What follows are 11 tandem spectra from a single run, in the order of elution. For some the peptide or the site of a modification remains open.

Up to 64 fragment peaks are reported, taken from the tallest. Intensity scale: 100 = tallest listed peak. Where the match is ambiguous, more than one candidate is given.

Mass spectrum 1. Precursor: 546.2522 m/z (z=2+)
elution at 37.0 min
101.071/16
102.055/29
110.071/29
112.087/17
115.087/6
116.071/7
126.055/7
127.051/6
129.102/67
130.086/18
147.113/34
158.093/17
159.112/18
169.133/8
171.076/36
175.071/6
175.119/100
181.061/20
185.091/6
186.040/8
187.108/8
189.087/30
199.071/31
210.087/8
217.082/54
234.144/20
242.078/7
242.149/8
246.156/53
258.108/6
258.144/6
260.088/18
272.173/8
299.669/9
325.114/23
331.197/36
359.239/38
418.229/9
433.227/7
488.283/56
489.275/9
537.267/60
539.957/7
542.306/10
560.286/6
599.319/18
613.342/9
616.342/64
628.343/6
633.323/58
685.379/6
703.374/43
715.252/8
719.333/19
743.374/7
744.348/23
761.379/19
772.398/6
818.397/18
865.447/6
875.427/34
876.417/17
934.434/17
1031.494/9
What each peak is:
175.12  y1 +R
246.16  y2 +A
359.24  y3 +L
488.28  y4 +E
616.34  y5 +Q
703.37  y6 +S
818.40  y7 +N(+0.98)
875.43  y8 +G
217.08  b2 +ES
158.09  y1-NH3
599.32  y5-NH3
299.67  y5-H2O^2+
199.07  b2-H2O
715.25  b7-H2O
102.06  a1
189.09  a2
242.08  int SGN(+0.98)-H2O
258.11  int QE
260.09  int SGN(+0.98)
101.07  immonium Q
112.09  immonium R-NH3
Peptide: ESGN(+0.98)SQELAR
Conf.: confident, 99%
Other possibilities: -
Calculated mass: 1090.4891 Da | Neutral mass: 1090.490 Da | Order taken from the database: E1-S2

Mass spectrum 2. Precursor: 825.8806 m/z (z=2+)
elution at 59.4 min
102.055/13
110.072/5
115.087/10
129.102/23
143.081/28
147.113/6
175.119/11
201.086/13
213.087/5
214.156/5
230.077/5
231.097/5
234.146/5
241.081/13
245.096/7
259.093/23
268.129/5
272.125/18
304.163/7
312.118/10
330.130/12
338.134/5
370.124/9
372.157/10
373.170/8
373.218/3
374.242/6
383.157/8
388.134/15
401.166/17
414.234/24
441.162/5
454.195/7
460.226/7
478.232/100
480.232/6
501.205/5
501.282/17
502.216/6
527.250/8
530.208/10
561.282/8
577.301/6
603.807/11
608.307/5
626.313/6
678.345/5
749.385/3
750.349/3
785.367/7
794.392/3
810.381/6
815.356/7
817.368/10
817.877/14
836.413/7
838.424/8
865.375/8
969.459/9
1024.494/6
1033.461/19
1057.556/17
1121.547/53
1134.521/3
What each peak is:
147.11  y1 +K
234.15  y2 +S
478.23  y4 +PM(+15.99)
577.30  y5 +V
678.35  y6 +T
749.39  y7 +A
836.41  y8 +S
1024.49  y10 +ST
1121.55  y11 +P
561.28  y11^2+
143.08  b2 +AA
272.13  b3 +E
401.17  b4 +E
530.21  b5 +E
129.10  y1-H2O
414.23  y4-CH4SO
460.23  y4-H2O
1057.56  y11-CH4SO
383.16  b4-H2O
115.09  a2
373.17  a4
502.22  a5
817.37  precursor-NH3^2+
201.09  int AE
231.10  int EE-CO
241.08  int EE-H2O
245.10  int PM(+15.99)
259.09  int EE
312.12  int AEE-H2O
330.13  int AEE
370.12  int EEE-H2O
388.13  int EEE
102.06  immonium E
Peptide: AAEEEPSTSATVPM(+15.99)SK
Conf.: confident, 99%
Other possibilities: -
Calculated mass: 1649.7454 Da | Neutral mass: 1649.747 Da | Order taken from the database: S7-T8, P13-M14

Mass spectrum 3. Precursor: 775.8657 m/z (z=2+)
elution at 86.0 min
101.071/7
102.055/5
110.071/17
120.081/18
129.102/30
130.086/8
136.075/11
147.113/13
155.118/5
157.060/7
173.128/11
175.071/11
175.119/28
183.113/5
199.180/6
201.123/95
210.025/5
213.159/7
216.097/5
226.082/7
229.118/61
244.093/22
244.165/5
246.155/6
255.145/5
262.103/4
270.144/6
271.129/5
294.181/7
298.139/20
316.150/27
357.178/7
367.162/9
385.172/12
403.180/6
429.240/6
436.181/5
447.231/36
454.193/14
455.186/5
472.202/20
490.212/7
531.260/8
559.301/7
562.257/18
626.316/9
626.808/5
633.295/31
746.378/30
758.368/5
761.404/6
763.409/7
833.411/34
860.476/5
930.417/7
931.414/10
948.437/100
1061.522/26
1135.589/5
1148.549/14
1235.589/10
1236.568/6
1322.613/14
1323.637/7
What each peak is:
175.12  y1 +R
246.16  y2 +A
447.23  y4 +SN
562.26  y5 +D
633.30  y6 +A
746.38  y7 +L
833.41  y8 +S
948.44  y9 +N(+0.98)
1061.52  y10 +L
531.26  y10^2+
1148.55  y11 +S
1235.59  y12 +S
1322.61  y13 +S
229.12  b2 +DI
316.15  b3 +S
403.18  b4 +S
490.21  b5 +S
930.42  y9-H2O
931.41  y9-NH3
298.14  b3-H2O
385.17  b4-H2O
472.20  b5-H2O
201.12  a2
157.06  int SS-H2O
175.07  int SS
244.09  int SSS-H2O
262.10  int SSS
Peptide: DISSSLN(+0.98)SLADSNAR
Conf.: confident, 99%
Other possibilities: -
Calculated mass: 1549.7220 Da | Neutral mass: 1549.717 Da | Order taken from the database: D1-I2, S12-N13

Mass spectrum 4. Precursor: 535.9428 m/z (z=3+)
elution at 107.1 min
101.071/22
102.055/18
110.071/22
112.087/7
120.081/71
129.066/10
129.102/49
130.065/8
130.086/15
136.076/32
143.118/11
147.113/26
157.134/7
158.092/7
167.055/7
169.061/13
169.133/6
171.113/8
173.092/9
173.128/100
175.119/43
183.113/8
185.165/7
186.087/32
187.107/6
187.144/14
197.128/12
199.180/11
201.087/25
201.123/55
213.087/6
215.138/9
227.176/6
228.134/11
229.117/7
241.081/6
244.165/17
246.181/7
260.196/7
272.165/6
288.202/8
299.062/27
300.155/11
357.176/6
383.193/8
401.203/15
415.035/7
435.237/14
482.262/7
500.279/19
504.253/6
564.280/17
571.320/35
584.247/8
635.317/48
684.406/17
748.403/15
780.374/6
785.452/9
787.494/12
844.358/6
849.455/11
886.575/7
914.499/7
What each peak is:
175.12  y1 +R
288.20  y2 +I
435.24  y3 +M(+15.99)
564.28  y4 +E
635.32  y5 +A
748.40  y6 +L
849.46  y7 +T
201.12  b2 +TV
401.20  b4 +AE
158.09  y1-NH3
500.28  y4-CH4SO
571.32  y5-CH4SO
684.41  y6-CH4SO
785.45  y7-CH4SO
914.50  y8-CH4SO
183.11  b2-H2O
383.19  b4-H2O
482.26  b5-H2O
173.13  a2
244.17  a3
300.16  int VAE
357.18  int EVQ
101.07  immonium Q
102.06  immonium E
112.09  immonium R-NH3
Peptide: TVAEVQETLAEM(+15.99)IR
Conf.: confident, 99%
Other possibilities: -
Calculated mass: 1604.8080 Da | Neutral mass: 1604.807 Da | Order taken from the database: T1-V2, A3-E4, V5-E7

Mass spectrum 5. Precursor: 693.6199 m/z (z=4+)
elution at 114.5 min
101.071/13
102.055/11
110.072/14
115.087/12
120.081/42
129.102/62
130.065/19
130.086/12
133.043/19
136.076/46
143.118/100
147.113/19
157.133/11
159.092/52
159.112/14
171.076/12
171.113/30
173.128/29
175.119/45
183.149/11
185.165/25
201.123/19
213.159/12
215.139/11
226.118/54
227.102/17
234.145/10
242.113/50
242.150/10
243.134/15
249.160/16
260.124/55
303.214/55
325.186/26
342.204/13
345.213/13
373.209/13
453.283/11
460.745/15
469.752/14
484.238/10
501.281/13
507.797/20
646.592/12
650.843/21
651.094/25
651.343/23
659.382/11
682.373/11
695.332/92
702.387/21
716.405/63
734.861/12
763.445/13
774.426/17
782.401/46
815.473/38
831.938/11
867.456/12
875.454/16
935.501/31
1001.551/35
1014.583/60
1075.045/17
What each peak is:
175.12  y1 +R
303.21  y2 +K
659.38  y5 +QLD
716.41  y6 +G
815.47  y7 +V
1001.55  y8 +W
501.28  y8^2+
702.39  y12^2+
782.40  y13^2+ +C(+57.02)
831.94  y14^2+ +V
875.45  y15^2+ +S
867.46  y23^3+
650.84  y23^4+
171.11  b2 +GL
143.12  a2
242.11  int TAS-H2O
260.12  int TAS
325.19  int PQV
453.28  int PQVK
101.07  immonium Q
102.06  immonium E
133.04  immonium C(cam)
159.09  immonium W
651.09  y23^4+ isotope
651.34  y23^4+ 2nd isotope
Peptide: GLPQVKPETASVC(+57.02)STTLWVGQLDKR isolated at M+1
Conf.: fairly confident, 90%
Other possibilities: -
Calculated mass: 2769.4483 Da | Neutral mass: 2770.450 Da (M+1 peak) | Order taken from the database: G1-L2, P3-A10, S14-L17, Q21-D23

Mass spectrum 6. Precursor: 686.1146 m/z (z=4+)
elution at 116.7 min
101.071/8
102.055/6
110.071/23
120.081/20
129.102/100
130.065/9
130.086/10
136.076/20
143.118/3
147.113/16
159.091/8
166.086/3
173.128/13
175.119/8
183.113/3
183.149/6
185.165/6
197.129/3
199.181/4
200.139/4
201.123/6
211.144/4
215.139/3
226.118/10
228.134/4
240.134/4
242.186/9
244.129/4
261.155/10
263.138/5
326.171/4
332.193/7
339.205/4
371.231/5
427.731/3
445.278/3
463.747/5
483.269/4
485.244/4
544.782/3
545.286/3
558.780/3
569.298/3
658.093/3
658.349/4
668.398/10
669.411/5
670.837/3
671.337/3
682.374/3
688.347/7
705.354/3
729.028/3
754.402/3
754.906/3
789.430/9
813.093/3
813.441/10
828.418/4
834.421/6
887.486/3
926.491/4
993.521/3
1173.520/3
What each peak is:
147.11  y1 +K
261.16  y2 +N
332.19  y3 +A
445.28  y4 +L
789.43  y7 +C(+57.02)AL
926.49  y8 +H
463.75  y8^2+
813.44  y14^2+
242.19  b2 +LK
371.23  b3 +E
485.24  b8^2+
558.78  b9^2+ +F
129.10  y1-H2O
130.09  y1-NH3
244.13  y2-NH3
339.21  int PLQ
101.07  immonium Q
102.06  immonium E
110.07  immonium H
120.08  immonium F
Peptide: LKEVQM(+15.99)HSFPLQFTLHC(+57.02)ALLANK
Conf.: fairly confident, 90%
Other possibilities: -
Calculated mass: 2740.4193 Da | Neutral mass: 2740.429 Da | Order taken from the database: L1-K2, V4-S8, P10-L15, C17-L19

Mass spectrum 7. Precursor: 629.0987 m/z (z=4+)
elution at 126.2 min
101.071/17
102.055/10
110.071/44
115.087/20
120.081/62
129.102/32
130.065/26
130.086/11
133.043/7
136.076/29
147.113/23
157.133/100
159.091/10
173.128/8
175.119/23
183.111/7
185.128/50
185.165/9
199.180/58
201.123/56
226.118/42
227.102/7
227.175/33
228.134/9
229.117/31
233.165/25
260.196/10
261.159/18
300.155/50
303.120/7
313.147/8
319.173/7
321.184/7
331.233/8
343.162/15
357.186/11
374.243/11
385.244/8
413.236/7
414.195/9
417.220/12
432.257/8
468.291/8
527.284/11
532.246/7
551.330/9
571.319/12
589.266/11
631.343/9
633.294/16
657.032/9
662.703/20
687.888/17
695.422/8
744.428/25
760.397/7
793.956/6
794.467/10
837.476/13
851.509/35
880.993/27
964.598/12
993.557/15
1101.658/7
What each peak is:
147.11  y1 +K
260.20  y2 +L
331.23  y3 +A
468.29  y4 +H
695.42  y6 +VQ
851.51  y8 +GV
964.60  y9 +I
1101.66  y10 +H
551.33  y10^2+
631.34  y11^2+ +C(+57.02)
687.89  y12^2+ +L
744.43  y13^2+ +L
793.96  y14^2+ +V
837.48  y15^2+ +S
880.99  y16^2+ +S
993.56  y18^2+ +PQ
662.70  y18^3+
185.13  b2 +AL
300.16  b3 +D
413.24  b4 +I
527.28  b5 +N
129.10  y1-H2O
130.09  y1-NH3
157.13  a2
385.24  a4
199.18  int LL-CO
201.12  int LD-CO
226.12  int PQ
227.18  int LL
228.13  int IN
229.12  int LD
343.16  int DIN
101.07  immonium Q
110.07  immonium H
133.04  immonium C(cam)
Peptide: ALDINPQSSVLLC(+57.02)HIGVVQHALK isolated at M+1
Conf.: fairly confident, 90%
Other possibilities: -
Calculated mass: 2511.3632 Da | Neutral mass: 2512.366 Da (M+1 peak) | Order taken from the database: A1-L2, P6-Q7, G16-V17, V18-Q19

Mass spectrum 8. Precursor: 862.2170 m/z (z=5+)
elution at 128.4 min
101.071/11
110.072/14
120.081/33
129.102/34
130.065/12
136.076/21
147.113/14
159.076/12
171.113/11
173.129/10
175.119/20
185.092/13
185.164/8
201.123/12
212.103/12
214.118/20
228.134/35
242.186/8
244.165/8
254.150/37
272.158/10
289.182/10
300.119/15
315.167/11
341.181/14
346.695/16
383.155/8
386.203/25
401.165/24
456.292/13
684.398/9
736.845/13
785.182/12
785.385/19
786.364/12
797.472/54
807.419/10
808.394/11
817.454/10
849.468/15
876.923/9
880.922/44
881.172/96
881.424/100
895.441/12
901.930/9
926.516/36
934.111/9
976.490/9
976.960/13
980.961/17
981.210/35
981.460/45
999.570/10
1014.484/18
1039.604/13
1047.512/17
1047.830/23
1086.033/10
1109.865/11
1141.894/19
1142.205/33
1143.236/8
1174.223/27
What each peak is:
175.12  y1 +R
289.18  y4^2+ +RVF
346.70  y5^2+ +D
807.42  y6 +D
736.85  y12^2+
1086.03  y18^2+
808.39  y20^3+ +HD
1014.48  y25^3+
1047.51  y26^3+ +V
1141.89  y29^3+ +PSV
1174.22  y30^3+ +P
159.08  b2 +AS
272.16  b3 +L
386.20  b4 +N
786.36  b8
254.15  b3-H2O
244.17  a3
300.12  int PSD
315.17  int SLN
401.17  int PSDT
101.07  immonium Q
110.07  immonium H
120.08  immonium F
136.08  immonium Y
Peptide: ASLNPSDTPPSVVNEDFLHDLKETNISYSQEADDRVFR isolated at M+1
Conf.: leaning, 75%
Other possibilities: ASLNPSDTPPSVVN(+0.98)EDFLHDLKETNISYSQEADDRVFR, doubtful, 10%
Either deamidation, or the instrument picked a heavier isotope.
Neutral mass: 4306.049 Da (M+1 peak)

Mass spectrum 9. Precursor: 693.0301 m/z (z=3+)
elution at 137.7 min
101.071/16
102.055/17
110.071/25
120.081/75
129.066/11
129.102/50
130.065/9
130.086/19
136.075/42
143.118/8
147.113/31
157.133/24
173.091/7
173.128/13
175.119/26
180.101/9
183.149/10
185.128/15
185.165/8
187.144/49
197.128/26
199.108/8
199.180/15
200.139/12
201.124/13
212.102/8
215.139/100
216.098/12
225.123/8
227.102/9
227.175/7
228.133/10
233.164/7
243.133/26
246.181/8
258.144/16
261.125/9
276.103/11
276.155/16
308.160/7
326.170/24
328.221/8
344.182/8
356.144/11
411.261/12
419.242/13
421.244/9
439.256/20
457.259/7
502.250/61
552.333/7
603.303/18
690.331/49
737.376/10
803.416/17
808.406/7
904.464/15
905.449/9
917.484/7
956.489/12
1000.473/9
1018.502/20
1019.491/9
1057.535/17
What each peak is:
147.11  y1 +K
276.16  y2 +E
502.25  y4 +PE
603.30  y5 +T
690.33  y6 +S
803.42  y7 +L
904.46  y8 +T
1018.50  y9 +N
243.13  b2 +EI
344.18  b3 +T
129.10  y1-H2O
130.09  y1-NH3
258.14  y2-H2O
225.12  b2-H2O
326.17  b3-H2O
439.26  b4-H2O
552.33  b5-H2O
102.06  a1
215.14  a2
173.13  int LS-CO
199.11  int TP
199.18  int LL-CO
200.14  int LN-CO
201.12  int LS
216.10  int NT
227.10  int PE
227.18  int LL
228.13  int LN
261.13  int LM(+15.99)
276.10  int M(+15.99)Q
328.22  int ITL
356.14  int PEE
101.07  immonium Q
Peptide: EITLLM(+15.99)QTLNTLSTPEEK
Conf.: confident, 99%
Other possibilities: -
Calculated mass: 2076.0660 Da | Neutral mass: 2076.068 Da | Order taken from the database: E1-I2, L4-L9, P15-E16

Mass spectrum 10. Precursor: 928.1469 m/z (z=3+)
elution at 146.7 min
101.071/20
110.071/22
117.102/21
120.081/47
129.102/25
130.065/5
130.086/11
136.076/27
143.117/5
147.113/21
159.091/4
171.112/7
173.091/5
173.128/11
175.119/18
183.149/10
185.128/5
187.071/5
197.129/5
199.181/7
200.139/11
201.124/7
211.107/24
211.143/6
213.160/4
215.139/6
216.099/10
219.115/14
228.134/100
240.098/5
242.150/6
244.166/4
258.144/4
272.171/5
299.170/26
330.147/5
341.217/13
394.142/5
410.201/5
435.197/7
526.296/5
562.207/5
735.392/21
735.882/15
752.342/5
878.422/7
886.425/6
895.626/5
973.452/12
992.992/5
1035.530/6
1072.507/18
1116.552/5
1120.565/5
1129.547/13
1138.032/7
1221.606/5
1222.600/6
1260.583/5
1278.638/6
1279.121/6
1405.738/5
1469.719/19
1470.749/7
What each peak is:
147.11  y1 +K
435.20  y3 +C(+57.02)Q
752.34  y6 +AM(+15.99)V
1035.53  y9 +AVL
1221.61  y21^2+
228.13  b2 +VQ
341.22  b3 +I
526.30  b5 +NA
129.10  y1-H2O
130.09  y1-NH3
258.14  y2-NH3
211.11  b2-NH3
200.14  a2
299.17  int INA
562.21  int C(+57.02)SQW
101.07  immonium Q
110.07  immonium H
159.09  immonium W
Peptide: VQINAIC(+57.02)SQWLPISHAVLAM(+15.99)VC(+57.02)QK
Conf.: fairly confident, 90%
Other possibilities: -
Calculated mass: 2781.4128 Da | Neutral mass: 2781.419 Da | Order taken from the database: V1-Q2, N4-A5, I6-H15, A16-L18, A19-V21, C22-Q23

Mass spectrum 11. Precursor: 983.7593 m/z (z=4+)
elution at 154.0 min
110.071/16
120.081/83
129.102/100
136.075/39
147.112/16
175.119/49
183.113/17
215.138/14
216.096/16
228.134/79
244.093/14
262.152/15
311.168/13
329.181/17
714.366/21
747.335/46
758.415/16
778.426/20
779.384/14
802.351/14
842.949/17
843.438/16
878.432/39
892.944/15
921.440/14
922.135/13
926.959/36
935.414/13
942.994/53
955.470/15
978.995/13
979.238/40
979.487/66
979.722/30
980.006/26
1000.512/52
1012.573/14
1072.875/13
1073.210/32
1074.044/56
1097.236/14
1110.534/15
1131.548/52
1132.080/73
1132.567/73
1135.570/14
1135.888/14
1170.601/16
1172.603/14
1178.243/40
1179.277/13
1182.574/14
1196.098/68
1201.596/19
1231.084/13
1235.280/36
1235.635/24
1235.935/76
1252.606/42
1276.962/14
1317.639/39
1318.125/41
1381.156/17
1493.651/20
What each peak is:
175.12  y1 +R
778.43  y15^2+
842.95  y16^2+ +E
942.99  y18^2+ +SL
1000.51  y19^2+ +D
1074.04  y20^2+ +F
1131.55  y21^2+ +D
1196.10  y22^2+ +E
1252.61  y23^2+ +I
878.43  y24^3+ +E
1072.88  y29^3+
1201.60  y33^3+
1235.28  y34^3+ +T
228.13  b2 +LN
329.18  b3 +T
1170.60  b11
714.37  b13^2+ +KE
892.94  b16^2+ +IED
1110.53  b30^3+
955.47  y10-H2O
311.17  b3-H2O
979.00  precursor-H2O^4+
979.24  precursor-NH3^4+
120.08  immonium F
979.49  precursor-NH3^4+ isotope
1073.21  y29^3+ isotope
Peptide: LNTAEDAKDVIKEIEDFDSLEALRLEGNTVGVEAAR isolated at M+1
Conf.: fairly confident, 90%
Other possibilities: -
Calculated mass: 3929.9858 Da | Neutral mass: 3931.008 Da (M+1 peak) | Order taken from the database: L1-N2, A4-A7, K8-I11, S19-L20, A22-V30, G31-A35

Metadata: This one is from Homo sapiens. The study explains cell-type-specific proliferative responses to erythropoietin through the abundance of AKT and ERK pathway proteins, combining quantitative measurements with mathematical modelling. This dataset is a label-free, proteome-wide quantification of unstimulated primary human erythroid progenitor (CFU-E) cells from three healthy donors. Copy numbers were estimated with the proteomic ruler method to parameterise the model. The enzyme used for digestion was trypsin. These are HCD spectra.